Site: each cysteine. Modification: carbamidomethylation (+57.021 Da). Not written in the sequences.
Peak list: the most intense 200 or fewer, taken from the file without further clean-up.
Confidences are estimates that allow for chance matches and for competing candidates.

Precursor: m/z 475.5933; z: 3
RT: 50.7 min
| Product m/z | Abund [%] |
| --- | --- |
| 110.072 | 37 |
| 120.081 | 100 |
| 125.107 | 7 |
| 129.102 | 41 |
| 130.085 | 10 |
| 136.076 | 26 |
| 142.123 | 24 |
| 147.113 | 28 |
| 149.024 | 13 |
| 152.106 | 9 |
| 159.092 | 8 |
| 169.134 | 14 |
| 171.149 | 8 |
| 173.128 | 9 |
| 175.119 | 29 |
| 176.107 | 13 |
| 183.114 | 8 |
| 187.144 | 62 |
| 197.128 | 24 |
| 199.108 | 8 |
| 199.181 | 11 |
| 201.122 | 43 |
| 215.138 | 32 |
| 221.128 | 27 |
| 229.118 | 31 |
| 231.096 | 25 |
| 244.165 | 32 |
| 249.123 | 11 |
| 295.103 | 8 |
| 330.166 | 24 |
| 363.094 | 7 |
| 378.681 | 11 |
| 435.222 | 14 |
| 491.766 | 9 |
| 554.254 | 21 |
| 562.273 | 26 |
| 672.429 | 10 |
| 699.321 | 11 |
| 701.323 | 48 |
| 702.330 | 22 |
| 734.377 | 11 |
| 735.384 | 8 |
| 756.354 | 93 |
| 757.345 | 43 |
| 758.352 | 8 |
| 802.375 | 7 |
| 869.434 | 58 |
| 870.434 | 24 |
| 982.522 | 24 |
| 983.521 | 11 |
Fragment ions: {"175.119": "y1 +R", "562.273": "y4 +NSW", "756.354": "y6 +GH", "378.681": "y6(2+)", "869.434": "y7 +L", "435.222": "y7(2+)", "982.522": "y8 +L", "491.766": "y8(2+)", "215.138": "b2 +LT", "197.128": "b2-H2O", "187.144": "a2", "330.166": "int. TEV", "110.072": "immonium H", "159.092": "immonium W", "870.434": "y7 iso1", "983.521": "y8 iso1"}
Proposed sequence: LTEVLLGHNSWR
Probability correct: 0.99
Modified residues: none
Molecular formula: C64H101N19O18
Precursor mass error: +0.6 ppm
Cleavages seen: 6 of 11
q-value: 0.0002
Protein's organism: Homo sapiens
Observed mass: 1423.758 Da
Order not fixed by the main ion series: L1-T2, E3-V4, G7-H8, N9-W11

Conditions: The sample comes from Homo sapiens. Conditions of this sample: material: depleted plasma; time: baseline; treatment: none (pre-treatment); clinical group: axial spondyloarthritis, responder. Proteins were proteolysed with trypsin. What were the spectra measured on? Q Exactive HF.